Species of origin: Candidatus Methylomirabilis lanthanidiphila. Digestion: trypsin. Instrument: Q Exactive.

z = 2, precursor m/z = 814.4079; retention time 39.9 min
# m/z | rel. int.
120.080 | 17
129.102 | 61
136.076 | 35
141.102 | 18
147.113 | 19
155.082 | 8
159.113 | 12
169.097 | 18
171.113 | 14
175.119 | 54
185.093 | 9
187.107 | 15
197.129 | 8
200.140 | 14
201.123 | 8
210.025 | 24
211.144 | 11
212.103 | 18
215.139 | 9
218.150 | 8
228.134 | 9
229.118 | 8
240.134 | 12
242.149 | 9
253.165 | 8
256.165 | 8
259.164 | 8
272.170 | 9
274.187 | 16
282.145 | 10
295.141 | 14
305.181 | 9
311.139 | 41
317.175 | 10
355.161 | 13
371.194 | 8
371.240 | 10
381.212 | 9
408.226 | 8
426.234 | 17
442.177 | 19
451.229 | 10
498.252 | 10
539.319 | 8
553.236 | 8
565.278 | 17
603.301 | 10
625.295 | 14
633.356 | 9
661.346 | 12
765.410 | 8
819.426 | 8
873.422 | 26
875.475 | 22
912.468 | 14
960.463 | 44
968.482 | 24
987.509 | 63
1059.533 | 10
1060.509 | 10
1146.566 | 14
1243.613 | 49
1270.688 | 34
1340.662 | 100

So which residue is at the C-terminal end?
Arginine, i.e. R.

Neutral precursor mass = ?
1626.801 Da = 2 × (m/z − 1.00728).

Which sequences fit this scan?
SVTPPSVSPDAANVMR (0.99)

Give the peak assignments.
159.11	a2+
169.10	b2-H2O+
175.12	y1+
187.11	b2+
282.15	int. PPS
355.16	int. PDAA
371.19	int. PSVS
381.21	int. PPSV
565.28	y11-NH3++
661.35	y6+
873.42	y8+
960.46	y9+
1059.53	y10+
1146.57	y11+
1243.61	y12+
1340.66	y13+